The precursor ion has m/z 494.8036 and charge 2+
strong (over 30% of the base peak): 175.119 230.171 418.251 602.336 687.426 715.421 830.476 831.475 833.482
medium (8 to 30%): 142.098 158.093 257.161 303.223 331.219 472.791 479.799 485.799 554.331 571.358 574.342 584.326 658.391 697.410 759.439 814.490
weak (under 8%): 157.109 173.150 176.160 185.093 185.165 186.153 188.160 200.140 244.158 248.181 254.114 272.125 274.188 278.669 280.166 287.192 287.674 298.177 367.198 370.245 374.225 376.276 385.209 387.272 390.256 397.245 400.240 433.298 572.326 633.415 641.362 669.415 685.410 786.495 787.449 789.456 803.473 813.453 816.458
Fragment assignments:
y1-H2O: 157.109
y1-NH3: 158.093
y1: 175.119
SP internal: 185.093
tag ion: 230.171
SPS-H2O internal: 254.114
y2-NH3: 257.161
SPS internal: 272.125
y2: 274.188
PSI-H2O internal: 280.166
PSI internal: 298.177
a1: 303.223
b1: 331.219
y3-NH3: 370.245
SPSI internal: 385.209
y3: 387.272
a2: 390.256
PSIV internal: 397.245
b2-H2O: 400.240
b2: 418.251
precursor-H2O²⁺: 485.799
y5-NH3: 554.331
y5: 571.358
a4: 574.342
b4-H2O: 584.326
b4: 602.336
y6-NH3: 641.362
y6: 658.391
a5: 687.426
b5-H2O: 697.410
b5: 715.421
a6: 786.495
b6: 814.490
Sequences that fit: {"[TMT6plex]-TSPSIVR": "firm"}
Mods: a TMT 6/10/11-plex tag on the N-terminus; Precursor mass error: +1.1 ppm; Bonds covered: 5 of 6; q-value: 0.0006

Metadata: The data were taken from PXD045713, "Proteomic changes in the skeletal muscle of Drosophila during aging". In terms of species, the sample is from Drosophila melanogaster. Sample details: run type: fraction series; strain: w1118; material: thorax (skeletal muscle), male; mixed conditions: age 1 week and 8 weeks; fraction: 15. The digestion used trypsin. Spectra were recorded on Orbitrap Fusion using HCD fragmentation.